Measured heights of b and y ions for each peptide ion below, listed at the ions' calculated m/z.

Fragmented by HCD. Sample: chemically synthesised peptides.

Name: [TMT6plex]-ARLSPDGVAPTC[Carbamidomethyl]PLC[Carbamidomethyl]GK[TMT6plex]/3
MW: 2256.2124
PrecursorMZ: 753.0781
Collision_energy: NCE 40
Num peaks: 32
229.158 30 b2++
297.168 40 y3++
301.207 40 b1
353.710 20 y4++
376.276 280 y1
402.236 110 y5++
433.297 559 y2
435.256 579 b6++
457.308 60 b2
463.766 360 b7++
482.251 50 y6++
513.301 330 b8++
548.819 370 b9++
570.393 20 b3
581.302 10 y8++
593.328 929 y3
597.346 80 b10++
647.869 70 b11++
706.412 310 y4
727.885 40 b12++
803.465 999 y5
869.504 519 b6
926.526 280 b7
963.495 160 y6
1025.594 190 b8
1064.543 100 y7
1096.631 320 b9
1161.596 130 y8
1232.633 30 y9
1294.732 40 b11
1388.723 10 y11
1454.762 10 b12

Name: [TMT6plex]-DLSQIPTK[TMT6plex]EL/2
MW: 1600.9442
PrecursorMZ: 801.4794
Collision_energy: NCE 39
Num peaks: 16
345.197 749 b1
458.281 260 b2
545.313 380 b3
618.402 140 y3
671.411 90 b8++
673.372 999 b4
719.450 90 y4
735.932 100 b9++
786.456 430 b5
816.503 929 y5
883.509 20 b6
929.587 120 y6
984.556 20 b7
1057.646 30 y7
1144.677 70 y8
1257.762 40 y9

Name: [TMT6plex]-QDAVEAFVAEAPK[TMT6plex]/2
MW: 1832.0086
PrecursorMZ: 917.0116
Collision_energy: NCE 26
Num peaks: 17
358.229 130 b1
376.276 60 y1
473.256 400 b2
473.328 999 y2
544.293 90 b3
544.366 430 y3
643.361 210 b4
673.408 120 y4
744.445 240 y5
772.404 180 b5
990.509 160 b7
1061.619 80 y8
1089.578 130 b8
1160.615 60 b9
1190.662 60 y9
1289.657 100 b10
1360.695 130 b11

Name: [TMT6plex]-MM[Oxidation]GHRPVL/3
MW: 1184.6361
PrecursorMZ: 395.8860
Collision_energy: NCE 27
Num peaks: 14
132.102 629 y1
231.170 79 y2
311.195 460 y5++
328.223 202 y3
339.706 90 y6++
351.667 79 b4++
429.717 606 b5++
478.244 135 b6++
484.324 707 y4
508.246 157 b2
527.778 999 b7++
565.268 180 b3
621.383 618 y5
678.405 303 y6

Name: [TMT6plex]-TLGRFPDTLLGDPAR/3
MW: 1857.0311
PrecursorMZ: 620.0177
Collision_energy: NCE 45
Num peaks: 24
172.108 20 y3++
175.119 569 y1
246.156 30 y2
329.216 110 b4++
331.218 100 b1
343.209 999 y3
444.302 70 b2
501.323 60 b3
508.790 220 b7++
515.257 30 y5
559.314 60 b8++
615.856 50 b9++
628.341 40 y6
657.424 10 b4
672.398 20 b10++
700.909 20 b11++
741.425 20 y7
758.422 60 b12++
842.473 60 y8
957.500 20 y9
1016.573 30 b7
1054.553 30 y10
1117.620 10 b8
1201.621 10 y11

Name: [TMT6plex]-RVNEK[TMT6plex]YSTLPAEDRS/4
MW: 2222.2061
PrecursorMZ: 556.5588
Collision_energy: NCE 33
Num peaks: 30
106.050 20 y1
193.639 20 b1++
262.151 280 y2
337.659 380 y6++
362.566 40 b5+++
364.716 50 b4++
377.178 240 y3
386.271 30 b1
416.920 30 b6+++
445.931 170 b7+++
479.614 509 b8+++
506.221 150 y4
517.308 380 b9+++
542.284 110 y12+++
543.345 40 b5++
549.659 70 b10+++
573.338 120 b11+++
577.258 370 y5
616.352 200 b12+++
624.877 50 b6++
654.695 120 b13+++
668.393 140 b7++
674.310 999 y6
718.917 250 b8++
728.425 40 b4
748.401 30 y11++
775.459 160 b9++
787.394 60 y7
888.442 30 y8
975.474 30 y9

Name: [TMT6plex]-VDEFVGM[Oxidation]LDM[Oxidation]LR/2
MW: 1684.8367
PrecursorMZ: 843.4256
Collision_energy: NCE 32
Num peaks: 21
175.119 400 y1
288.203 100 y2
329.239 480 b1
435.238 539 y3
444.266 999 b2
550.265 40 y4
573.308 440 b3
663.349 50 y5
720.377 450 b4
819.445 599 b5
867.406 100 y7
876.466 240 b6
966.475 40 y8
1023.502 130 b7
1113.543 50 y9
1136.586 80 b8
1242.586 100 y10
1251.613 240 b9
1357.613 70 y11
1398.648 20 b10
1511.732 30 b11

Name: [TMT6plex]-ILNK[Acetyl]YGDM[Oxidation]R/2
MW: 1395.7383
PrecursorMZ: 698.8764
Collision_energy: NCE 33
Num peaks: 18
175.119 260 y1
322.154 999 y2
343.254 609 b1
370.747 110 b4++
452.279 10 b5++
456.338 290 b2
480.789 10 b6++
494.203 20 y4
570.381 190 b3
657.266 30 y5
740.487 320 b4
827.372 10 y6
903.550 150 b5
941.415 30 y7
960.572 60 b6
1054.499 70 y8
1075.599 969 b7
1222.634 20 b8